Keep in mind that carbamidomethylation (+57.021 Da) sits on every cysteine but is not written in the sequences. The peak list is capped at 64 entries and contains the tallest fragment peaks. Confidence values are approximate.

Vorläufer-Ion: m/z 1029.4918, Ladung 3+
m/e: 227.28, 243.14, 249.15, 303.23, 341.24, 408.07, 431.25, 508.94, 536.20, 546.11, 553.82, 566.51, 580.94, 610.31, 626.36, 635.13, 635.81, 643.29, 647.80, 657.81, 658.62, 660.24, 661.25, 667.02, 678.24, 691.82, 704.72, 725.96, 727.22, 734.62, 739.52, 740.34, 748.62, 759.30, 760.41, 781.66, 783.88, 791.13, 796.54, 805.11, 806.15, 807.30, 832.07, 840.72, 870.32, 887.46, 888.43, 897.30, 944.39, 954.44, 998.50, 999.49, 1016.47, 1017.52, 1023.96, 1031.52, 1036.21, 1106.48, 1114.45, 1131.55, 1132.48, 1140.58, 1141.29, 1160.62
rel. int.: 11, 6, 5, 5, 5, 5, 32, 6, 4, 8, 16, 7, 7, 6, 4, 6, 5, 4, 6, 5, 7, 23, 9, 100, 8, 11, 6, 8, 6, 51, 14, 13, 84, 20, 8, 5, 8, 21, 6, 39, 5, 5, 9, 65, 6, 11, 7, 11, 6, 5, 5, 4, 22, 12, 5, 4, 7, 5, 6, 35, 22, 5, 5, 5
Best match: IINQSNHHSEGDYIALYDEQVNDQKR
Est. probability: 0.99
Mods: none; Formula: C131H200N40O47; Monoisotopic mass: 3085.4490 Da; Error: +1.5 ppm; Bond coverage: 19 of 25; Order not fixed by the main ion series: Q4-H7, G11-D12, K25-R26
Peak assignments: [(227.28, "b2"), (303.23, "y2"), (341.24, "b3"), (431.25, "y3"), (546.11, "y4"), (580.94, "b10²⁺"), (647.80, "y10²⁺"), (660.24, "y5"), (661.25, "y5 13C"), (667.02, "b12²⁺"), (739.52, "b13-H2O²⁺"), (748.62, "b13²⁺"), (759.30, "y6"), (760.41, "y6 13C"), (805.11, "b14²⁺"), (807.30, "b7"), (840.72, "b15²⁺"), (887.46, "y7"), (888.43, "y7 13C"), (897.30, "b16²⁺"), (944.39, "b8"), (998.50, "y8-H2O"), (1016.47, "y8"), (1017.52, "y8 13C"), (1031.52, "b9"), (1036.21, "b18²⁺"), (1114.45, "y9-NH3"), (1131.55, "y9"), (1132.48, "y9 13C"), (1140.58, "y19²⁺"), (1160.62, "b10")]

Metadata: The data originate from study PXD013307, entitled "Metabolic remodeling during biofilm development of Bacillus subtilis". The sample is from Bacillus subtilis subsp. subtilis NCIB 3610 = ATCC 6051 = DSM 10. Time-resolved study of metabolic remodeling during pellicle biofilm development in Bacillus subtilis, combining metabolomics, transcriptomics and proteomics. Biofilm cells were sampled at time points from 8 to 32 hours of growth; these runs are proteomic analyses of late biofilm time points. Digestion protease: trypsin. Fragment ions were generated by HCD. Fragments were measured at unit resolution, so match them within 0.5 m/z.